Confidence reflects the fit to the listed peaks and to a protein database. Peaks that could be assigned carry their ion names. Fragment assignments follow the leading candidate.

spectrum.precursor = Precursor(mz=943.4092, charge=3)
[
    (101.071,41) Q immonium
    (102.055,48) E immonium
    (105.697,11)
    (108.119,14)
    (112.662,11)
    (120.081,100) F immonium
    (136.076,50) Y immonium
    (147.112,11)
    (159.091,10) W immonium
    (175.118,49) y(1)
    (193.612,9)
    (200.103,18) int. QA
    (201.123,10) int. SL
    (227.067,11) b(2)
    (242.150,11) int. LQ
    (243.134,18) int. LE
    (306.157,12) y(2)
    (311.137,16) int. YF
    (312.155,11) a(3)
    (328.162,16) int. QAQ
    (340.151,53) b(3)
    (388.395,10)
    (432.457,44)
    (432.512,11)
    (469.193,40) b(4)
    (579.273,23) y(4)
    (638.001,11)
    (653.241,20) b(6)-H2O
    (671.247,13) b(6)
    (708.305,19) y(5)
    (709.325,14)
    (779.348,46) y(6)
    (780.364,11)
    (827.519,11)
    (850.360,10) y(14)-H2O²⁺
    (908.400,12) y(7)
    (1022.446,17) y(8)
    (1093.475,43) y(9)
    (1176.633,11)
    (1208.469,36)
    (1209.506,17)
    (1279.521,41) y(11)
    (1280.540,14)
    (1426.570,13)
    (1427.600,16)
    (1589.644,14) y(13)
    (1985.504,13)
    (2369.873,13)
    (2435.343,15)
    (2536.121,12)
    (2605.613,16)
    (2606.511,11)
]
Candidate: (pyro)-QDLEDSLQAQQYFADANEAESWMR, 99%
Theoretical neutral mass: 2827.2032 Da
Precursor mass error: +0.9 ppm
Matched intensity: 68%
Bonds covered: 14 of 23
Taxon: Mus musculus
Measured neutral mass: 2827.206 Da
Residues the ladder does not order: Q1-D2, D5-S6, L7-Q11, Y12-F13, A14-D15, S21-W22

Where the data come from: The sample derives from Mus musculus. Sample conditions: strain: C57BL/6J; material: hippocampus; time: 7 days after status epilepticus induction. Protein cleavage by trypsin. Run on Q Exactive.